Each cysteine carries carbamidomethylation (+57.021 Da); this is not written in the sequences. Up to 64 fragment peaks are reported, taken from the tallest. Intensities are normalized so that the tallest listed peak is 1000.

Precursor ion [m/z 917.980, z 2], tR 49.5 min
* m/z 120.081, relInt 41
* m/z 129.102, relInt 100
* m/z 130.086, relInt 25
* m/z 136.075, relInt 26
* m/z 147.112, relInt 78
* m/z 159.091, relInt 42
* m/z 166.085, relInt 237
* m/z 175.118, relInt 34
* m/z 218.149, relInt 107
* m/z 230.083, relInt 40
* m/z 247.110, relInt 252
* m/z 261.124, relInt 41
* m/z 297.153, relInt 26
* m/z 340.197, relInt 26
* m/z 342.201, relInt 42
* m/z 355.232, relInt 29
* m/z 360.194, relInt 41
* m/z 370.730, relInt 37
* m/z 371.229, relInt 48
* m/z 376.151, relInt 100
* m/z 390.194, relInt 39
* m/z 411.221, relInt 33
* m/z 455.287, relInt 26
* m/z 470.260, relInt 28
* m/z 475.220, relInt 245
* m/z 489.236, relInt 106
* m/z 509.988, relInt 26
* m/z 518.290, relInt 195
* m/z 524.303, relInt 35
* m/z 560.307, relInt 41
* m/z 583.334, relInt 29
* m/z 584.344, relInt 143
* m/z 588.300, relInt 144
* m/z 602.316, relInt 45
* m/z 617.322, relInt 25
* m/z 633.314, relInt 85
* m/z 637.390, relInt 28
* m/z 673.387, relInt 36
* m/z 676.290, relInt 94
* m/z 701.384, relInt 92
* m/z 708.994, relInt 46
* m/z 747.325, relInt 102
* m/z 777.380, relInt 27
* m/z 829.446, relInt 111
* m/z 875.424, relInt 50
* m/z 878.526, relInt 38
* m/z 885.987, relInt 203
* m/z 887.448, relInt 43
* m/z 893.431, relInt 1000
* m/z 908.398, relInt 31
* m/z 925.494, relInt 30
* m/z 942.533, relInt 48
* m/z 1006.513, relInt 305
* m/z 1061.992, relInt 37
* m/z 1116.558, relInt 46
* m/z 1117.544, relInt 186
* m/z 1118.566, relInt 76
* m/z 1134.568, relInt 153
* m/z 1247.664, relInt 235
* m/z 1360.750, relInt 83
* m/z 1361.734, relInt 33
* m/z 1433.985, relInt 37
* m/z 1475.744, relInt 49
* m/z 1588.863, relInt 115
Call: VM(ox)LDLLQIPYDKGDAK, 99%
Modified residues: oxidation on M2
Intensity explained: 79%
Bonds covered: 12 of 15
Species: Homo sapiens
Order not fixed by the main ion series: V1-M2, P9-Y10, G13-D14
Ions assigned: 129.102 is y1-H2O | 130.086 is y1-NH3 | 136.075 is immonium Y | 147.112 is y1 | 218.149 is y2 | 247.110 is b2 | 261.124 is M(ox)L internal | 342.201 is LDL internal | 355.232 is LLQ internal | 360.194 is b3 | 376.151 is M(ox)LD internal | 390.194 is y4 | 411.221 is b4-CH4SO | 455.287 is LDLL internal | 470.260 is DLLQ internal | 475.220 is b4 | 489.236 is M(ox)LDL internal | 518.290 is y5 | 524.303 is b5-CH4SO | 560.307 is a5 | 588.300 is b5 | 633.314 is y6 | 637.390 is b6-CH4SO | 676.290 is PYDKGD internal | 701.384 is b6 | 829.446 is b7 | 875.424 is y8-H2O | 878.526 is b8-CH4SO | 885.987 is precursor-CH4SO 2+ | 893.431 is y8 | 925.494 is b8-NH3 | 942.533 is b8 | 1006.513 is y9 | 1116.558 is y10-H2O | 1117.544 is y10-NH3 | 1134.568 is y10 | 1247.664 is y11 | 1360.750 is y12 | 1475.744 is y13 | 1588.863 is y14

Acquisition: The sample derives from Homo sapiens. Digestion was done with trypsin. Fragmentation was done with HCD.